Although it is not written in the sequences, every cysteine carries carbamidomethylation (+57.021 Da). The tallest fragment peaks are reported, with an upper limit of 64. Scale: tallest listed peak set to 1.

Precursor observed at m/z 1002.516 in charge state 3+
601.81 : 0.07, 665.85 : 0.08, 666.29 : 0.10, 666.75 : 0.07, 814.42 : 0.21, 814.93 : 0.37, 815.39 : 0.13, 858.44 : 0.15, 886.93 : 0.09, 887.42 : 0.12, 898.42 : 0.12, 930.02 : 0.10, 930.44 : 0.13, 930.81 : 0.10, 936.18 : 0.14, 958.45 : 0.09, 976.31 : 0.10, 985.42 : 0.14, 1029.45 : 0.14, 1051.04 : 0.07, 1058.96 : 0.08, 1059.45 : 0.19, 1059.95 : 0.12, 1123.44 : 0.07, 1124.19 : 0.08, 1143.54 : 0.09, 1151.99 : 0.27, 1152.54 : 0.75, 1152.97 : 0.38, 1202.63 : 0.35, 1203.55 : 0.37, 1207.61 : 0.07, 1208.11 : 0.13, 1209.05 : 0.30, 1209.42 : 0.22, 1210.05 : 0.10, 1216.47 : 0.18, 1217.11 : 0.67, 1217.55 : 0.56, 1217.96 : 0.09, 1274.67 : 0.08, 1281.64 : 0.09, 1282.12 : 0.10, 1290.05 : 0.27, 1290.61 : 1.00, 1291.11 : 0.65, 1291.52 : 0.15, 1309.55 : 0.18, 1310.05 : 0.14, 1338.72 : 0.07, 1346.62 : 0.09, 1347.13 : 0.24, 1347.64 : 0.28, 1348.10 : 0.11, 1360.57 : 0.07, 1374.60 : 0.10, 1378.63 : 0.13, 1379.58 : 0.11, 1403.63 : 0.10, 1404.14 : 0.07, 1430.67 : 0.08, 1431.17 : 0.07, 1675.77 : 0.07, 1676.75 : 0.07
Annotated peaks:
ion	m/z
y11^2+	601.81
y12^2+	665.85
y15^2+	814.93
y16^2+	858.44
y17^2+	886.93
y25^3+	898.42
y18^2+	930.02
y9	958.45
y20^2+	1059.45
y21^2+	1123.44
y22^2+	1152.54
y11	1202.63
y23-H2O^2+	1207.61
b11-H2O or y23^2+	1216.47
y24^2+	1290.61
b25^2+	1309.55
y25^2+	1347.13
b13-H2O	1360.57
b13	1378.63
b13 isotope	1379.58
y26^2+	1403.63
b27^2+	1430.67
b16	1675.77
b16 isotope	1676.75
Proposed peptide: VTILFEGEEESGSPSLKPFLEANAAELK [99%]
PTMs: none; Elemental formula: C135H213N31O46; Calculated mass: 3004.5281 Da; Share of listed intensity explained: 40%; Bonds covered: 15 of 27; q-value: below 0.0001

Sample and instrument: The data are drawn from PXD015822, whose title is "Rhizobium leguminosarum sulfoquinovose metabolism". The sample was sourced from Rhizobium cf. leguminosarum. Sample conditions: material: whole cell lysate; treatment: sulfoquinovose. The proteins had been digested by trypsin. Precursors were fragmented using CID; instrument: LTQ Orbitrap Elite. Low-resolution MS/MS; allow 0.5 m/z on fragment masses.